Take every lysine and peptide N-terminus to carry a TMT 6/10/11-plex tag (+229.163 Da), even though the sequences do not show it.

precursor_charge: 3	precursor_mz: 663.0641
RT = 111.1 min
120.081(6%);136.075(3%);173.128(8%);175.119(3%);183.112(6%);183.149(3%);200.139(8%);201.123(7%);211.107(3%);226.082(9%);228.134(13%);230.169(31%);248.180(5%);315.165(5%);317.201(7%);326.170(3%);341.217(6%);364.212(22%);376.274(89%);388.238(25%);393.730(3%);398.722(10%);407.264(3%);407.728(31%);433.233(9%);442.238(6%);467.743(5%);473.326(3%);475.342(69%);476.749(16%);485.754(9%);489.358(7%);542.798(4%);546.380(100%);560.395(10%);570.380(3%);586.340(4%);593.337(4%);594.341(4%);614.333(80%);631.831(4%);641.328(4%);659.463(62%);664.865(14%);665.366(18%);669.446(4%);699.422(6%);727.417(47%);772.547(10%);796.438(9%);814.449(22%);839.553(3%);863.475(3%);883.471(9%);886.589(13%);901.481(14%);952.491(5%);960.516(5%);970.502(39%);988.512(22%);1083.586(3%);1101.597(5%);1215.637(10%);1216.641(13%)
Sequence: SAPELSSSINLLAVK (firm, 99%)
Elemental formula: C83[13C]8H157N19[15N]2O27 | Theoretical neutral mass: 1986.1767 Da | Error: -3.1 ppm | Explained intensity: 76% | Backbone bonds with an ion: 13 of 14 | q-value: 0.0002 | Protein: AT07595p (Ktch, Q8T4B2) | Protein positions: 136-150 | Stretches of unproven order: P3-E4
Peak assignments: internal LS-CO 173.128, internal LS-H2O 183.112, internal IN-CO 200.139, internal LS 201.123, internal IN 228.134, whole tag 230.169, internal SIN 315.165, b1 317.201, internal INL 341.217, y1 376.274, b2 388.238, y2 475.342, y3 546.380, a4 586.340, b4 614.333, y4 659.463, a5 699.422, b5 727.417, y5 772.547, b6-H2O 796.438, b6 814.449, b7-H2O 883.471, y6 886.589, b7 901.481, a8 960.516, b8-H2O 970.502, b8 988.512, b9-H2O 1083.586, b9 1101.597, b10 1215.637, b10 M+1 1216.641

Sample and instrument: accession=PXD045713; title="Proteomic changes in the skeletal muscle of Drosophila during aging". The biological material was derived from Drosophila melanogaster. The proteins underwent trypsin digestion. Setup: Orbitrap Fusion, HCD.